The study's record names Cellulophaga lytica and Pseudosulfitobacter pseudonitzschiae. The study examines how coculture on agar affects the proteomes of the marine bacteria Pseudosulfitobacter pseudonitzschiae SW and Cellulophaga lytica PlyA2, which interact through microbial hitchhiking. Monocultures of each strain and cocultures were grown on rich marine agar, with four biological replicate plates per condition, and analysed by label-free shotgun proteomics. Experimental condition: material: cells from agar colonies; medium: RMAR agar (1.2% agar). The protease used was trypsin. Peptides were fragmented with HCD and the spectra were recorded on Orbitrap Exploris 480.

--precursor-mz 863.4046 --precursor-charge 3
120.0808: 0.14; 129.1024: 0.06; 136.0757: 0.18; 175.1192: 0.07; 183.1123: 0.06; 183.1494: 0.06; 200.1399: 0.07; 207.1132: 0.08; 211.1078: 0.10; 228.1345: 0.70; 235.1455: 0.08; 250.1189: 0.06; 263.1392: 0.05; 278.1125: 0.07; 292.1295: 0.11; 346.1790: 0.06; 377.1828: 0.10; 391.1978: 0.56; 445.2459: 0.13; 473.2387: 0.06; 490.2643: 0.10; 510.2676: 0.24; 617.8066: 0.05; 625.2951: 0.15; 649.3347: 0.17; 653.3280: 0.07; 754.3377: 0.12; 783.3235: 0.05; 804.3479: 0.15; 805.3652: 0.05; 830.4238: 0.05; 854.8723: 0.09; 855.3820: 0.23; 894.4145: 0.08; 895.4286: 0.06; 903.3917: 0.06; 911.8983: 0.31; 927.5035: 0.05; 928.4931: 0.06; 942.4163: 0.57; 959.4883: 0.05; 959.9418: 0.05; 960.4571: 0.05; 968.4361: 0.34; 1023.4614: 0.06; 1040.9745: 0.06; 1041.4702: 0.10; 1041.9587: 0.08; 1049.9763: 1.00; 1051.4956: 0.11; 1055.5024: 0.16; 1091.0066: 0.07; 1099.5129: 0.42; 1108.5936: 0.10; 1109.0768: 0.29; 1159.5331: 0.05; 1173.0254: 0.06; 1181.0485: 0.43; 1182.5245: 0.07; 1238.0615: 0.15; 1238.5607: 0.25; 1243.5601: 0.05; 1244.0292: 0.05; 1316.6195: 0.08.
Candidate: INYVYINTPGDNFLSTEDAYTR with a sodium ion in place of a proton (+21.982 Da) (unlocalised)
Chance of being right: 90%
Neutral mass: 2587.192 Da
Ion assignments: 175.12 y1, 510.27 y4, 625.30 y5, 754.34 y6, 855.38 y7, 942.42 y8, 1055.50 y9, 1316.62 y11, 804.35 y14^2, 854.87 y15^2, 911.90 y16^2, 968.44 y17^2, 1049.98 y18^2, 1099.51 y19^2, 1181.05 y20^2, 1238.06 y21^2, 228.13 b2, 391.20 b3, 490.26 b4, 653.33 b5, 903.39 y16-17^2, 959.94 y17-17^2, 1040.97 y18-18^2, 1041.47 y18-17^2, 1091.01 y19-17^2, 211.11 b2-17, 473.24 b4-17, 200.14 a2, 235.15 internal-YV-28, 250.12 internal-NY-28, 263.14 internal-YV, 278.11 internal-NY, 377.18 internal-NYV, 120.08 immonium F, 136.08 immonium Y, 1238.56 y21^2+i